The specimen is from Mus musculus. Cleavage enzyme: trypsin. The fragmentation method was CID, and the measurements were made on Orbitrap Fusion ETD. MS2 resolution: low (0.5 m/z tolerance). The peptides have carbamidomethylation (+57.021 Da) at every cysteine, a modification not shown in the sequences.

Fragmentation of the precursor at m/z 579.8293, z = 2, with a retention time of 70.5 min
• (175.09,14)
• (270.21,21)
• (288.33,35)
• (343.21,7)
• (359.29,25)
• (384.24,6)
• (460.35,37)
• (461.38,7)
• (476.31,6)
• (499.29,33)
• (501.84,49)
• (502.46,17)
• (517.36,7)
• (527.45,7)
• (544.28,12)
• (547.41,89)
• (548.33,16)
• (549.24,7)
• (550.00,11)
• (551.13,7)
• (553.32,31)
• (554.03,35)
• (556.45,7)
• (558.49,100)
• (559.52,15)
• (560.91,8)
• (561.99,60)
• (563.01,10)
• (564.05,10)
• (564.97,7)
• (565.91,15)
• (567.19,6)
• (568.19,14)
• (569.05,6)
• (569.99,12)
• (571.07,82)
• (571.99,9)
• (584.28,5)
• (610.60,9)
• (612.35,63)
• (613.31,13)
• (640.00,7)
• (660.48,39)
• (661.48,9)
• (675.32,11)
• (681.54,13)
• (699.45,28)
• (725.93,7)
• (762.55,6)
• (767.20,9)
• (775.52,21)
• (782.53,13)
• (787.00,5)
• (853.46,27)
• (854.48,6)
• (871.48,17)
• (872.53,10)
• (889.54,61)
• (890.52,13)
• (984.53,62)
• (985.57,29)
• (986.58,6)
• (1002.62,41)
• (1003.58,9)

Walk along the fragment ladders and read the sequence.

For the precursor at m/z 579.8293 in charge state 2+, the neutral mass is 1157.644 Da.

y ladder from the C-terminus, baseline water + proton = 19.018:
y1 175.09: +156.07 = R
y2 288.33: +113.24 = L/I
y3 359.29: +70.96 = A
y4 460.35: +101.06 = T
y5 547.41: +87.06 = S
y6 660.48: +113.07 = L/I
y7 775.52: +115.04 = D
y8 889.54: +114.02 = N
y9 1002.62: +113.08 = L/I
From: last y ion; to: whole peptide (MH+); difference: 156.03 = a gap consistent with R, or G + V

From the N-terminus, the b series, with one proton (1.007) as its origin:
b2 270.21: +269.20 = a gap consistent with L/I + R
b3 384.24: +114.03 = N
b4 499.29: +115.05 = D
b5 612.35: +113.06 = L/I
b6 699.45: +87.10 = S
b8 871.48: +172.03 = a gap consistent with A + T, or D + G
b9 984.53: +113.05 = L/I
From the end of the b ladder to the whole peptide (MH+, less water): 156.11 = R

From these steps alone: <156.03>LNDLSTALR. L = Leu or Ile.

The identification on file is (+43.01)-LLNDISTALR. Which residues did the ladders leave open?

(+43.01)-L weighs 156.090, for the gap of 156.03.
Its calculated mass is 1157.640 Da, and the precursor gives 1157.644.

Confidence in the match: strong, 90%
What each peak is:
y(1) 175.09
b(2) 270.21
y(2) 288.33
y(3) 359.29
b(3) 384.24
y(4) 460.35
y(4) 13C 461.38
b(4) 499.29
y(9)^2 501.84
y(5) 547.41
y(5) 13C 548.33
p-H2O^2 571.07
b(5) 612.35
b(5) 13C 613.31
y(6) 660.48
y(6) 13C 661.48
b(6) 699.45
y(7) 775.52
b(7)-H2O 782.53
b(8)-H2O 853.46
b(8) 871.48
y(8) 889.54
y(8) 13C 890.52
b(9) 984.53
y(9) 1002.62
y(9) 13C 1003.58